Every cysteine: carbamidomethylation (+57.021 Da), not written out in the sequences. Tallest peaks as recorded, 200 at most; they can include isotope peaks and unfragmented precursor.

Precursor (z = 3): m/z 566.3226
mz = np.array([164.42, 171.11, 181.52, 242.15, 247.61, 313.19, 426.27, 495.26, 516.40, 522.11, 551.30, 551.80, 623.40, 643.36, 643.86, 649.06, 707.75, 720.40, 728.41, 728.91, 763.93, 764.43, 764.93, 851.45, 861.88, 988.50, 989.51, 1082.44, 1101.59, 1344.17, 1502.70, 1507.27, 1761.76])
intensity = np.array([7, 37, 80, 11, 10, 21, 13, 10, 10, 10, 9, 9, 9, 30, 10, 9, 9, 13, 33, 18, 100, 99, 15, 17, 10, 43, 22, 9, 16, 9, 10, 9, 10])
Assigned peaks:
b2: 171.11
b3: 242.15
int(AGLA): 313.19
y9++: 551.30
y9++ isotope: 551.80
y11++: 643.36
y11++ isotope: 643.86
y6: 720.40
y13++: 728.41
y13++ isotope: 728.91
y14++: 763.93
y14++ isotope: 764.43
y14++ 2nd isotope: 764.93
y7: 851.45
y8: 988.50
y8 isotope: 989.51
y9: 1101.59
Possible peptides:
- AVAGLALLHMFGDLLR: 90%
PTMs: none
Molecular formula: C78H129N21O19S
Mass error: -2.0 ppm
Backbone bonds with an ion: 7 of 15
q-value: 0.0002
Source protein: AAA+ ATPase domain-containing protein (CHLRE_17g747247v5, A0A2K3CS49)
Protein positions: 233-248
Species: Chlamydomonas reinhardtii
Precursor neutral mass: 1695.946 Da
Stretches of unproven order: A1-V2, G4-L5, A6-L7, F11-R16

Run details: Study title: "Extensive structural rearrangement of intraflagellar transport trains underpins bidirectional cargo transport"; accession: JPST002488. Source organism: Chlamydomonas reinhardtii. Sample conditions: strain: CC-4422 (dhc1b-3, mt+); genotype: dhc1b-3 temperature-sensitive dynein-2 heavy chain mutant; material: cilia; treatment: 34 °C for 10 hours, in situ DSSO cross-linking; medium: Tris-acetate-phosphate (TAP); extract: DSSO cross-linked peptides, size exclusion chromatography fraction; fraction: SEC C4. Enzyme used for proteolysis: trypsin. Note that the instrument was Orbitrap Eclipse.